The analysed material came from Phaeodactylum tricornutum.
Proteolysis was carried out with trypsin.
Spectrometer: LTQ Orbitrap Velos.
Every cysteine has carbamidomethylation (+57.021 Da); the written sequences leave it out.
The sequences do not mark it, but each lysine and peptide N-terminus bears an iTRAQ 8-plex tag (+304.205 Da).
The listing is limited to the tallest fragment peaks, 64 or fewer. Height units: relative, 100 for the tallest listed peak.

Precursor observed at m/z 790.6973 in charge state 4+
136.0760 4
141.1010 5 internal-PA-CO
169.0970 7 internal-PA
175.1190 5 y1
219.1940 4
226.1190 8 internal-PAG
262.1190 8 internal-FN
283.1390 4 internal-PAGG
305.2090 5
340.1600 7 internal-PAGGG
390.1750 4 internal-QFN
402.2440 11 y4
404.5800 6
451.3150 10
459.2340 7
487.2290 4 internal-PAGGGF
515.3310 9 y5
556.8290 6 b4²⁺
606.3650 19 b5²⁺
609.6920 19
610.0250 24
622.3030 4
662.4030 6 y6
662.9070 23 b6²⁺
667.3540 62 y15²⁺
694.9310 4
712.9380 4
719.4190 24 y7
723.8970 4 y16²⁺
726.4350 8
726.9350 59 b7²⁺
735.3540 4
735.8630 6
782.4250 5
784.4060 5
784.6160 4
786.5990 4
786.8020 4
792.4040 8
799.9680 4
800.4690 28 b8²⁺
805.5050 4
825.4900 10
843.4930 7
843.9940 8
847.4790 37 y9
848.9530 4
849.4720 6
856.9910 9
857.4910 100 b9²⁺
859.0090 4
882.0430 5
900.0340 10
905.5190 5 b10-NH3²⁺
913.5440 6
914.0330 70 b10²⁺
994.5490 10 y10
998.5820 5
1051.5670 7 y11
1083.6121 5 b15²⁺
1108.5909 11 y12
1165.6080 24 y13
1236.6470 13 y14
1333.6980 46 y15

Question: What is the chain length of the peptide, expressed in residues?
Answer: The peptide is 25 residues long.

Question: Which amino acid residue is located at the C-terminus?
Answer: Arginine, i.e. R.

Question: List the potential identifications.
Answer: KVM(+15.99)EVLQFNLPAGGGFGAGFIGGLR
Reliability: 0.99

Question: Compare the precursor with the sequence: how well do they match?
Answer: m/z calculated: 790.6954. Resulting error: +2.4 ppm.